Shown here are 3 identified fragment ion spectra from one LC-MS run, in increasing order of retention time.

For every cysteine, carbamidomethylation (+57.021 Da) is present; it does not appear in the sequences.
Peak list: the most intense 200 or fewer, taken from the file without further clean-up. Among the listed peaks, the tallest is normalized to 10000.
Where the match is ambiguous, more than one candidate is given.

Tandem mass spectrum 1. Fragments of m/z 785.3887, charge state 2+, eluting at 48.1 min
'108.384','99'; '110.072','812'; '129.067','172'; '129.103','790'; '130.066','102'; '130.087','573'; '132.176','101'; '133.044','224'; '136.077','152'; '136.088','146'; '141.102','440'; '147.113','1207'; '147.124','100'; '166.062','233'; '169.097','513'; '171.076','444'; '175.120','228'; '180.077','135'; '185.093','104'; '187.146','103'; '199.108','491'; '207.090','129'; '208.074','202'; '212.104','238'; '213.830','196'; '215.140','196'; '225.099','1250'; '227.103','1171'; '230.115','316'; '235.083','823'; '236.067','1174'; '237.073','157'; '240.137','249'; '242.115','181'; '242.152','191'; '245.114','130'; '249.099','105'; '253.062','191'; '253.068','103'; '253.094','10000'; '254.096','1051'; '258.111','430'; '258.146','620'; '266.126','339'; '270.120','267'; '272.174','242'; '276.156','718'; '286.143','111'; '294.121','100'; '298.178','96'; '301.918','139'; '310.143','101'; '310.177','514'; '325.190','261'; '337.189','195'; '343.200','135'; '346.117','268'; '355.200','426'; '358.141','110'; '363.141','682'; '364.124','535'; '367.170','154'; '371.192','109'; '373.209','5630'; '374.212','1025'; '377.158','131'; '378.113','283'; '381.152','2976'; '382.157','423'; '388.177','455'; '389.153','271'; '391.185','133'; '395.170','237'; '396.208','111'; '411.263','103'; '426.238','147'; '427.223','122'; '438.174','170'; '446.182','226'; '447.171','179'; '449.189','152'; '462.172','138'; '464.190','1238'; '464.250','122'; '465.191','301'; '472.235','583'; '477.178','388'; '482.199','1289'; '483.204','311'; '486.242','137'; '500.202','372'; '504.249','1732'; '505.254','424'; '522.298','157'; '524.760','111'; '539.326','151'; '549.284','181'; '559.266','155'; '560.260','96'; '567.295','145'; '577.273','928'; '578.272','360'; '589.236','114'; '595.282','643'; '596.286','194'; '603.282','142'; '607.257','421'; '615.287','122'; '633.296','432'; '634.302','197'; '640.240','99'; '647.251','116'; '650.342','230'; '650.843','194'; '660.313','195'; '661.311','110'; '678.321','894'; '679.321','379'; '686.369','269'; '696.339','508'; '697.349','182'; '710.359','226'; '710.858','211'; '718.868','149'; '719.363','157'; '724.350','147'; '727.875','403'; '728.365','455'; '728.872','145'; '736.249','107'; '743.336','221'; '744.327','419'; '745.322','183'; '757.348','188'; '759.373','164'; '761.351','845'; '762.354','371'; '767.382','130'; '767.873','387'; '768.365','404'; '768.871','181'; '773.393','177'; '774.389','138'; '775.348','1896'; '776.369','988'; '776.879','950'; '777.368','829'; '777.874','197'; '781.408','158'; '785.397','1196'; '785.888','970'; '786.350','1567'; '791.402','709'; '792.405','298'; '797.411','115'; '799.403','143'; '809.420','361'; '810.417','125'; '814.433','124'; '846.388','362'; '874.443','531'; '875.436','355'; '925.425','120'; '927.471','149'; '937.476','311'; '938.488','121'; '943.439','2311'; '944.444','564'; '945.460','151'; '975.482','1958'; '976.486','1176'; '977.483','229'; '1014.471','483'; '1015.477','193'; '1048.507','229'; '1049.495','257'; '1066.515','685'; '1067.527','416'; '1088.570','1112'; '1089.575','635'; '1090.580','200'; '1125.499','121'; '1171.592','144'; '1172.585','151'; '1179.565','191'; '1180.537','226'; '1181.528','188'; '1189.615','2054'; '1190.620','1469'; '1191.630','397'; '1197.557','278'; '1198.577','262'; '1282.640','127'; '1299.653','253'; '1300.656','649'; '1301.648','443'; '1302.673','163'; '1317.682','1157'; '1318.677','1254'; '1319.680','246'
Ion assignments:
- Imm-H, 110.072
- y1-H2O, 129.103
- y1-NH3, 130.087
- y1, 147.113
- int. TI-CO, 187.146
- int. PE-CO, 199.108
- int. QT-H2O, 212.104
- int. TI, 215.140
- a2, 225.099
- int. PE, 227.103
- int. QT, 230.115
- b2-H2O, 235.083
- int. IQ, 242.152
- b2, 253.094
- b2 isotope, 254.096
- int. QE, 258.111
- y2-H2O, 258.146
- int. HQ, 266.126
- y2, 276.156
- int. QTI-H2O, 325.190
- int. QTI, 343.200
- y3-H2O, 355.200
- int. EMP, 358.141
- b3-H2O, 363.141
- b3-NH3, 364.124
- int. HQT, 367.170
- int. IQE, 371.192
- y3, 373.209
- y3 isotope, 374.212
- b3, 381.152
- b3 isotope, 382.157
- int. QEM, 389.153
- b7-H2O++, 396.208
- b4-H2O, 464.190
- b4-H2O isotope, 465.191
- b4, 482.199
- b4 isotope, 483.204
- y4-H2O, 486.242
- y4, 504.249
- y4 isotope, 505.254
- b9-H2O++, 524.760
- b5-H2O, 577.273
- b5-H2O isotope, 578.272
- b5, 595.282
- b5 isotope, 596.286
- y5-H2O, 615.287
- y5, 633.296
- y5 isotope, 634.302
- y11-H2O++, 650.342
- y11-H2O++ isotope, 650.843
- b6-H2O, 678.321
- b6-H2O isotope, 679.321
- b6, 696.339
- b6 isotope, 697.349
- y12-H2O++, 718.868
- y12-NH3++, 719.363
- y12++, 727.875
- y6-H2O, 743.336
- y6-NH3, 744.327
- y6, 761.351
- y6 isotope, 762.354
- b7-H2O, 791.402
- b7-H2O isotope, 792.405
- b7, 809.420
- b7 isotope, 810.417
- y7, 874.443
- b8, 937.476
- y8, 975.482
- y8 isotope, 976.486
- y8 2nd isotope, 977.483
- b9-H2O, 1048.507
- b9-NH3, 1049.495
- b9, 1066.515
- b9 isotope, 1067.527
- y9, 1088.570
- y9 isotope, 1089.575
- y9 2nd isotope, 1090.580
- y10-NH3, 1172.585
- b10-NH3, 1180.537
- y10, 1189.615
- y10 isotope, 1190.620
- y10 2nd isotope, 1191.630
- b10, 1197.557
- y11-H2O, 1299.653
- y11-NH3, 1300.656
- y11, 1317.682
- y11 isotope, 1318.677
- y11 2nd isotope, 1319.680
Interpretation: DHQTITIQEMPEK
Confidence: 0.90
Close rivals: -

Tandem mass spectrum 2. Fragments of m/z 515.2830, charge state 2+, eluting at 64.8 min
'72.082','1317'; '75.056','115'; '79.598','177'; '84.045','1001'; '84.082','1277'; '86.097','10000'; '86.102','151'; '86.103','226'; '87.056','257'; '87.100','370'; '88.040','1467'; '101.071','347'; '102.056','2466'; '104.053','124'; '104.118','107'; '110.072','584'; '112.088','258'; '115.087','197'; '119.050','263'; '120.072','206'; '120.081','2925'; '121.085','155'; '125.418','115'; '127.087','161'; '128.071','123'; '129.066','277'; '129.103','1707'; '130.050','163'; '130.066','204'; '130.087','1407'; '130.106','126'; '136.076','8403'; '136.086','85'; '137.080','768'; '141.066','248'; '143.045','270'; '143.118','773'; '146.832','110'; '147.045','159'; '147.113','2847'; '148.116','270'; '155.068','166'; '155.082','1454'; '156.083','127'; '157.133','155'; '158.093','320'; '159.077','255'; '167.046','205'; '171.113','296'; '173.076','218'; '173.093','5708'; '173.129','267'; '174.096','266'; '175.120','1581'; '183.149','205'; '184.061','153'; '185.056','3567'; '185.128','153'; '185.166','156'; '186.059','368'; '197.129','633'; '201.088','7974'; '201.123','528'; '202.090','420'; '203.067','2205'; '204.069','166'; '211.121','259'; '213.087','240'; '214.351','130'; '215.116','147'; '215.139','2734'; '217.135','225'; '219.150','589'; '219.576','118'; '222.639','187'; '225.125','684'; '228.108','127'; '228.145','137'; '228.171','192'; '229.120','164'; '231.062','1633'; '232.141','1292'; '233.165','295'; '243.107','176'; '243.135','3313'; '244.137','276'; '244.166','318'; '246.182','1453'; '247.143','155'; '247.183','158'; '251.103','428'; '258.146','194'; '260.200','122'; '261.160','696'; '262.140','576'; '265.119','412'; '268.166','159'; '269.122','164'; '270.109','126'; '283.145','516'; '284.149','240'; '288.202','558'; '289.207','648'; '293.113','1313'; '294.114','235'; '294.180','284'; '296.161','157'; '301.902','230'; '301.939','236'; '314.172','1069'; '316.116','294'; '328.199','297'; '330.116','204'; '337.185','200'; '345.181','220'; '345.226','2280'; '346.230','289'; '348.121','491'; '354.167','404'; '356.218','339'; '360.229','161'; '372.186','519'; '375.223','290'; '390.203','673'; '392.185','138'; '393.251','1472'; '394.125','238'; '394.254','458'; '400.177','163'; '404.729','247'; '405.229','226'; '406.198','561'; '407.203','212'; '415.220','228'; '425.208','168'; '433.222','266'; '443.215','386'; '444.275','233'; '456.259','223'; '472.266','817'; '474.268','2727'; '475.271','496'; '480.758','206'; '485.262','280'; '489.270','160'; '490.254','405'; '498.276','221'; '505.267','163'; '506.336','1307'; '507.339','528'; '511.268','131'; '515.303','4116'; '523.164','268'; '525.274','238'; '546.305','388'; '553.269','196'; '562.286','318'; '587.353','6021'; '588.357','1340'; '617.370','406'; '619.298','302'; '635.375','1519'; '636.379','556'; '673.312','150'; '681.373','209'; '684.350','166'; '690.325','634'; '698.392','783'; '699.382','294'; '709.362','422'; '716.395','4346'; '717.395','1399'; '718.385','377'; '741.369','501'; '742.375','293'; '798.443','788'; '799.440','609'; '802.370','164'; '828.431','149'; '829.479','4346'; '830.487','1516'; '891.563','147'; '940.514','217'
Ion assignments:
- Imm-E-H2O, 84.045
- Imm-L/I, 86.097
- Imm-E, 102.056
- Imm-R-NH3, 112.088
- int. LG-CO, 143.118
- y1-NH3, 158.093
- int. LG, 171.113
- a2, 173.093
- a2 isotope, 174.096
- y1, 175.120
- b2, 201.088
- b2 isotope, 202.090
- y2-NH3, 215.116
- int. EL-CO, 215.139
- int. EL-H2O, 225.125
- y2, 232.141
- int. EL, 243.135
- int. EL isotope, 244.137
- y5++, 294.180
- b3-H2O, 296.161
- b3, 314.172
- y3-NH3, 328.199
- y3, 345.226
- y3 isotope, 346.230
- int. LEL, 356.218
- a4, 415.220
- b4-H2O, 425.208
- b4, 443.215
- y4-H2O, 456.259
- y4, 474.268
- y4 isotope, 475.271
- int. ELEL, 485.262
- y5, 587.353
- y5 isotope, 588.357
- y6-H2O, 698.392
- y6, 716.395
- y6 isotope, 717.395
- y7, 829.479
- y7 isotope, 830.487
- y8-H2O, 940.514
Interpretation: AELELELGR
Confidence: 0.99
Close rivals: -
Probable second peptide in the scan: DDYEIFVK, charge 2, m/z 514.75; its peaks: y1 147.113, b2 231.062, y2 246.182, y3 393.251, b3 394.125, y4 506.336, y5 635.375, y6 798.443

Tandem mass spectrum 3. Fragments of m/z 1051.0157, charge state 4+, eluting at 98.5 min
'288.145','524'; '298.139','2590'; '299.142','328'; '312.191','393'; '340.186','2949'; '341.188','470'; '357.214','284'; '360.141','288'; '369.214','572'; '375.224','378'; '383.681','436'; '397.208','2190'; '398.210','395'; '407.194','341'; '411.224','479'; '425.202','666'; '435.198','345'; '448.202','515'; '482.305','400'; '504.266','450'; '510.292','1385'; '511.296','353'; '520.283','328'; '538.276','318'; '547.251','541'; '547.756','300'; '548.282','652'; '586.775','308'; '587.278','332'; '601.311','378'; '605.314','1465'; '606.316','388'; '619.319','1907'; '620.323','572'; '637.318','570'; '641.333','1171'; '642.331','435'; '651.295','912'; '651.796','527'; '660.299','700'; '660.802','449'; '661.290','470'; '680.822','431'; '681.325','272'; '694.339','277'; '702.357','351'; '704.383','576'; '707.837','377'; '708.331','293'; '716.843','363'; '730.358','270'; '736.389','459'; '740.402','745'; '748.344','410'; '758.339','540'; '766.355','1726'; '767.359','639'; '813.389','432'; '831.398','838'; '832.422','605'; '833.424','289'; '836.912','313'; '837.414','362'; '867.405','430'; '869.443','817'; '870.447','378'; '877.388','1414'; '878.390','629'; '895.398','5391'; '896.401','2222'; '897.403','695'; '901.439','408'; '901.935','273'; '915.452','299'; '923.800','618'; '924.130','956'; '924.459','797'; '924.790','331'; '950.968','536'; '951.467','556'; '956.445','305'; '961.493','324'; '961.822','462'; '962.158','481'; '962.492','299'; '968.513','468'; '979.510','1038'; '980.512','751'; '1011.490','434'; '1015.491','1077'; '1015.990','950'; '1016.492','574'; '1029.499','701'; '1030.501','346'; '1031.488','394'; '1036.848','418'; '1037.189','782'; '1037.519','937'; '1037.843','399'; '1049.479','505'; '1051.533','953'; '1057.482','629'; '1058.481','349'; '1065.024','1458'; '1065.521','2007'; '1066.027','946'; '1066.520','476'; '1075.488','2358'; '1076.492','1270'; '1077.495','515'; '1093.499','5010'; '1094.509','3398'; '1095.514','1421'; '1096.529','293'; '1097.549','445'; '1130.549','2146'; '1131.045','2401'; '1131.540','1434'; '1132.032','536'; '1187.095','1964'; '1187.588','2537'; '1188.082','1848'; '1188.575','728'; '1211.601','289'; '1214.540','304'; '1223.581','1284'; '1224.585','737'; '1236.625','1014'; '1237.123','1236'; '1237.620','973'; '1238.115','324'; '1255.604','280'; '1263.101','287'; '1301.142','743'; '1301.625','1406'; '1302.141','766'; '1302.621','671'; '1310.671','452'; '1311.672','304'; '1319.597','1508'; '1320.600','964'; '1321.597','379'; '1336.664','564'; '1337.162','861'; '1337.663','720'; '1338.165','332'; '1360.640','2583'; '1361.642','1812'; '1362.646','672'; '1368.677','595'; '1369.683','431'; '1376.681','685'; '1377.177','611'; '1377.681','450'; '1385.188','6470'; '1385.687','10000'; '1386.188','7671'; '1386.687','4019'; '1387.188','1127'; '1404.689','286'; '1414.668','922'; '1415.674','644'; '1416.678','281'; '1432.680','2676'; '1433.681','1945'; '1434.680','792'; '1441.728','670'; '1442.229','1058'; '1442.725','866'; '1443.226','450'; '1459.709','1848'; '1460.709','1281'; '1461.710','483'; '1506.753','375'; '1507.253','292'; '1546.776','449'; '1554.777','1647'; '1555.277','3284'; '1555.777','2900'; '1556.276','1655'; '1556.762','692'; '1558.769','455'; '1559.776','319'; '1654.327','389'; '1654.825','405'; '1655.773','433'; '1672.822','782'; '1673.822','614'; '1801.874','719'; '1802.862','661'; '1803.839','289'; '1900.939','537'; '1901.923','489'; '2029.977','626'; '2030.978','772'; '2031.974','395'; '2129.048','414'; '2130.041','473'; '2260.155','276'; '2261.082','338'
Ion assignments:
- b3-H2O, 288.145
- int. PAE, 298.139
- int. PAE isotope, 299.142
- int. PEL, 340.186
- int. PEL isotope, 341.188
- y3-H2O, 357.214
- int. TEE, 360.141
- y3, 375.224
- b7++, 383.681
- int. PAEV, 397.208
- int. PAEV isotope, 398.210
- int. PAEL, 411.224
- int. EPTP, 425.202
- b4, 435.198
- b8++, 448.202
- y4, 504.266
- int. PAEVL, 510.292
- int. PAEVL isotope, 511.296
- b10++, 547.251
- b10++ isotope, 547.756
- b5, 548.282
- b11-H2O++, 586.775
- b11-H2O++ isotope, 587.278
- b6-H2O, 601.311
- y5, 605.314
- y5 isotope, 606.316
- b6, 619.319
- b6 isotope, 620.323
- int. PELPAE, 637.318
- int. PAEVLM, 641.333
- int. PAEVLM isotope, 642.331
- b12-H2O++, 651.295
- b12-H2O++ isotope, 651.796
- b12++, 660.299
- b12++ isotope, 660.802
- y11++, 680.822
- y11++ isotope, 681.325
- b7-CH4SO, 702.357
- y6, 704.383
- b13-H2O++, 707.837
- b13++, 716.843
- y12++, 730.358
- b7-H2O, 748.344
- b7, 766.355
- b7 isotope, 767.359
- b8-CH4SO, 831.398
- y14++, 836.912
- y14++ isotope, 837.414
- a8, 867.405
- b8-H2O, 877.388
- b8-H2O isotope, 878.390
- b8, 895.398
- b8 isotope, 896.401
- b8 2nd isotope, 897.403
- y15++, 901.439
- y15++ isotope, 901.935
- y24+++, 923.800
- y24+++ isotope, 924.130
- y24+++ 2nd isotope, 924.459
- y24+++ 3rd isotope, 924.790
- y16++, 950.968
- y16++ isotope, 951.467
- y25+++, 961.493
- y25+++ isotope, 961.822
- y25+++ 2nd isotope, 962.158
- y25+++ 3rd isotope, 962.492
- y8, 979.510
- y8 isotope, 980.512
- y17++, 1015.491
- y17++ isotope, 1015.990
- y17++ 2nd isotope, 1016.492
- b10-CH4SO, 1029.499
- b10-CH4SO isotope, 1030.501
- y27+++, 1036.848
- y27+++ isotope, 1037.189
- y27+++ 2nd isotope, 1037.519
- y18++, 1065.024
- y18++ isotope, 1065.521
- y18++ 2nd isotope, 1066.027
- y18++ 3rd isotope, 1066.520
- b10-H2O, 1075.488
- b10-H2O isotope, 1076.492
- b10-H2O 2nd isotope, 1077.495
- b10, 1093.499
- b10 isotope, 1094.509
- b10 2nd isotope, 1095.514
- y19++, 1130.549
- y19++ isotope, 1131.045
- y19++ 2nd isotope, 1131.540
- y19++ 3rd isotope, 1132.032
- y20++, 1187.095
- y20++ isotope, 1187.588
- y20++ 2nd isotope, 1188.082
- y20++ 3rd isotope, 1188.575
- y10, 1223.581
- y10 isotope, 1224.585
- y21++, 1236.625
- y21++ isotope, 1237.123
- y21++ 2nd isotope, 1237.620
- y21++ 3rd isotope, 1238.115
- b12-CH4SO, 1255.604
- y22++, 1301.142
- b12, 1319.597
- b12 isotope, 1320.600
- b12 2nd isotope, 1321.597
- y23++, 1336.664
- y23++ isotope, 1337.162
- y23++ 2nd isotope, 1337.663
- y23++ 3rd isotope, 1338.165
- y11, 1360.640
- y11 isotope, 1361.642
- y11 2nd isotope, 1362.646
- b13-CH4SO, 1368.677
- b13-CH4SO isotope, 1369.683
- y24-NH3++, 1376.681
- y24-NH3++ isotope, 1377.177
- y24-NH3++ 2nd isotope, 1377.681
- y24++, 1385.188
- y24++ isotope, 1385.687
- y24++ 2nd isotope, 1386.188
- y24++ 3rd isotope, 1386.687
- a13, 1404.689
- b13-H2O, 1414.668
- b13-H2O isotope, 1415.674
- b13-H2O 2nd isotope, 1416.678
- b13, 1432.680
- b13 isotope, 1433.681
- b13 2nd isotope, 1434.680
- y25++, 1441.728
- y25++ isotope, 1442.229
- y25++ 2nd isotope, 1442.725
- y25++ 3rd isotope, 1443.226
- y12, 1459.709
- y12 isotope, 1460.709
- y12 2nd isotope, 1461.710
- y27++, 1554.777
- y27++ isotope, 1555.277
- y27++ 2nd isotope, 1555.777
- y27++ 3rd isotope, 1556.276
- y13, 1558.769
- y13 isotope, 1559.776
- y14, 1672.822
- y14 isotope, 1673.822
- y15, 1801.874
- y15 isotope, 1802.862
- y16, 1900.939
- y17, 2029.977
- y17 isotope, 2030.978
- y17 2nd isotope, 2031.974
- y18, 2129.048
- y18 isotope, 2130.041
Interpretation: HPAELAM[Oxidation]EPTPELPAEVLMVEVENVVHEDFQVTEEVK
Confidence: 0.99
Close rivals: -

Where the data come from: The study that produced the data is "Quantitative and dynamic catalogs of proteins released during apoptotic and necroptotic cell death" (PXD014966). Organism of origin: Homo sapiens. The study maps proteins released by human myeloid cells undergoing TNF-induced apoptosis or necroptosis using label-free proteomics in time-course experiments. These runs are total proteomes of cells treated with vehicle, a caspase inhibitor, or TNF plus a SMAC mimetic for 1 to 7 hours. Sample conditions: time: 7 h; method: label-free. Proteins were digested with trypsin. MS/MS fragmentation: HCD.